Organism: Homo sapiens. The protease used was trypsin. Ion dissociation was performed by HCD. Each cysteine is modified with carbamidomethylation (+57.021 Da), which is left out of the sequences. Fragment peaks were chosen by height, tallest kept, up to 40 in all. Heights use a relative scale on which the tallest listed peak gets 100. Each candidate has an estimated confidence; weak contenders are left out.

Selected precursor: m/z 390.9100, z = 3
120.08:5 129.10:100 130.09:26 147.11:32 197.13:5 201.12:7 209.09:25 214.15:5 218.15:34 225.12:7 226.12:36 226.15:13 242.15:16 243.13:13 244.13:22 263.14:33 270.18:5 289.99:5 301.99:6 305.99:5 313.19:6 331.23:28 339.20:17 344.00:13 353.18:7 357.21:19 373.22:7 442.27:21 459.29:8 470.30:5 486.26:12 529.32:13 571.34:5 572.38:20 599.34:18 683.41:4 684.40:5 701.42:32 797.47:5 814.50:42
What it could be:
#1 LDKLELQLAK - probable
PTMs: none
Chemical formula: C53H95N13O16
Error: +5.3 ppm
Protein match: Coiled-coil domain-containing protein 146 (CCDC146, Q8IYE0)
Position in protein: 757-766
Precursor neutral mass: 1169.708 Da
Stretches of unproven order: D2-K3
Peaks accounted for:
y1 +K: 147.11
y2 +A: 218.15
y3 +L: 331.23
y4 +Q: 459.29
y5 +L: 572.38
y6 +E: 701.42
y7 +L: 814.50
y9^2 +DK: 529.32
b3 +LDK: 357.21
b4 +L: 470.30
b5 +E: 599.34
y1-H2O: 129.10
y1-NH3: 130.09
y4-NH3: 442.27
y6-H2O: 683.41
y6-NH3: 684.40
y7-NH3: 797.47
b3-H2O: 339.20
a2: 201.12
a5: 571.34
internal LQ-CO: 214.15
internal LE-H2O: 225.12
internal LQ: 242.15
internal LE: 243.13
internal DK: 244.13
internal QLA: 313.19
internal DKLE: 486.26